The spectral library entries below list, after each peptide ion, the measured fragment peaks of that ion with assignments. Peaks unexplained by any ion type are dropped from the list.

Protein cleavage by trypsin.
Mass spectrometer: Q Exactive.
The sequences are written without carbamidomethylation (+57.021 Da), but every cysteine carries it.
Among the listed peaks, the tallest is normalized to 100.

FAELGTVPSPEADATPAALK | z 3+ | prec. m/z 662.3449
147.113	15	y1
157.098	22	internal-PS-28
167.082	6	internal-PS-18
185.093	27	internal-PS
191.119	38	a2
197.129	5	internal-VP
199.108	35	internal-TP
219.114	58	b2
227.103	56	internal-PE
240.135	17	internal-PAA
260.198	13	y2
298.142	20	internal-PEA
331.235	12	y3
348.157	47	b3
353.221	16	internal-PAAL
411.190	17	internal-PSPE
413.168	21	internal-PEAD
461.242	13	b4
499.325	68	y5
533.288	16	y11-18^2
542.290	100	y11^2
585.806	13	y12^2
600.376	25	y6
601.300	33	b6-18
619.316	14	b6
634.337	16	y13^2
671.413	34	y7
683.872	14	y14^2
700.372	34	b7-18
718.381	13	b7
786.437	56	y8
857.476	80	y9
986.520	38	y10
1083.568	46	y11
1170.605	20	y12
1249.647	13	y13-18
1267.658	17	y13
Estimated confidence: near certain, 99%

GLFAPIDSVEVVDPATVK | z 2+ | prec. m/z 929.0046
129.102	18	y1-18
143.118	8	a2
147.113	16	y1
171.113	16	b2
318.183	90	b3
326.173	35	internal-PID
389.222	13	b4
413.206	6	internal-PIDS
515.322	100	y5
630.345	24	y6
641.319	19	internal-PIDSVE
729.425	8	y7
734.906	18	y14^2
828.494	12	y8
957.530	39	y9
1056.600	6	y10
1143.635	15	y11
1258.666	33	y12
1371.753	5	y13
1468.794	53	y14
1469.798	60	y14 iso1
Estimated confidence: near certain, 99%

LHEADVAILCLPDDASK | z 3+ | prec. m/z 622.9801
129.103	28	y1-18
130.086	6	y1-17
133.044	14	imm. C(cam)
147.113	11	y1
171.113	8	internal-VA
246.127	15	internal-LC-28
251.152	7	b2
274.124	17	internal-LC
305.183	7	y3
316.649	12	y6^2
328.114	12	internal-PDD
368.686	7	b7^2
380.195	9	b3
399.152	13	internal-PDDA
420.209	12	y4
451.232	7	b4
535.239	4	y5
566.261	10	b5
614.280	12	y6-18
632.291	100	y6
665.327	25	b6
708.374	4	a7
718.360	6	b7-18
736.366	88	b7
745.377	35	y7
849.448	52	b8
905.406	41	y8
1018.491	17	y9
1122.572	4	b10
Estimated confidence: near certain, 99%

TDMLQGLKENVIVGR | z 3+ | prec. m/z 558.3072
175.120	63	y1
189.088	46	a2
217.083	100	b2
232.142	29	y2
299.173	12	internal-LQG
331.209	60	y3
348.124	50	b3
444.294	73	y4
457.776	36	y8^2
542.830	43	y10^2
597.852	56	y11-18^2
598.350	68	y11-17^2
606.863	40	y11^2
657.408	36	y6
663.401	54	y12^2
728.925	73	y13^2
769.429	24	y7-17
786.443	98	y7
914.549	30	y8
1084.661	14	y10
Estimated confidence: near certain, 99%